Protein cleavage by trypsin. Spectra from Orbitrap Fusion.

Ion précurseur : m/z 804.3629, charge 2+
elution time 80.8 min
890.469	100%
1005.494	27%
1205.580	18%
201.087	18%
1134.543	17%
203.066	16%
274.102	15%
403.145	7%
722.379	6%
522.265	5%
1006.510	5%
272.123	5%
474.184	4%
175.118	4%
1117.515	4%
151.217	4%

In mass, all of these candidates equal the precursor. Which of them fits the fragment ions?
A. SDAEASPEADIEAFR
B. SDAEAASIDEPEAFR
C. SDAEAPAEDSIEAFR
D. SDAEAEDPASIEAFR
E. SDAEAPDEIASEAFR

Option D.

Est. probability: 99%
Assignments: 175.118 [y1], 201.087 [int AE], 203.066 [b2], 272.123 [int AEA], 274.102 [b3], 403.145 [b4], 474.184 [b5], 522.265 [y4], 722.379 [y6], 890.469 [y8], 1005.494 [y9], 1117.515 [y10-NH3], 1134.543 [y10], 1205.580 [y11]